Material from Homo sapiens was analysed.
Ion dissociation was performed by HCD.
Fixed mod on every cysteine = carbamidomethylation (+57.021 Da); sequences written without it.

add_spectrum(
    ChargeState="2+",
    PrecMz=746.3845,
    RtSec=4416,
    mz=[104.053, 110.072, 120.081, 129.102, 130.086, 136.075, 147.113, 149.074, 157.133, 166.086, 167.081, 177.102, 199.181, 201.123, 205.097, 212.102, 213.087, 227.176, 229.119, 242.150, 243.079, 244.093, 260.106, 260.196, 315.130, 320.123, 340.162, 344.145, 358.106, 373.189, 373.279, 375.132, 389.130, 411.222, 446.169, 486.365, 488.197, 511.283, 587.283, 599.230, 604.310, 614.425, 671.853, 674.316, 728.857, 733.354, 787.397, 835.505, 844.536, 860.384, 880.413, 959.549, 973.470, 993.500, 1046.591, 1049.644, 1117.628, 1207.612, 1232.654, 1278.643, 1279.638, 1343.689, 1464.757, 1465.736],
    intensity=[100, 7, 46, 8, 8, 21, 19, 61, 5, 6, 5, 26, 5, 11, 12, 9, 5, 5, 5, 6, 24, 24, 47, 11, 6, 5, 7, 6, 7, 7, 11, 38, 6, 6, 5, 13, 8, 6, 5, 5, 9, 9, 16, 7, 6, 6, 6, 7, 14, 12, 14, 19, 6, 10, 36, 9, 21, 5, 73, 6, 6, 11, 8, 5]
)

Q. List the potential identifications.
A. MQDASN[Deamidated]VMQLLLK, 0.99

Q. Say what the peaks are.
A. y1 at 147.11 | y2 at 260.20 | y3 at 373.28 | y4 at 486.37 | y5 at 614.43 | y7 at 844.54 | y9 at 1046.59 | y10 at 1117.63 | y11 at 1232.65 | b2 at 260.11 | b3 at 375.13 | b4 at 446.17 | y1-H2O at 129.10 | y1-NH3 at 130.09 | y12-NH3 at 1343.69 | y12-H2O^2 at 671.85 | b2-NH3 at 243.08 | b3-NH3 at 358.11 | internal LL-CO at 199.18 | internal LL at 227.18 | internal QL at 242.15 | internal QD at 244.09 | internal QDA at 315.13 | internal MQL at 373.19 | internal DASN[Deamidated] at 389.13 | imm M at 104.05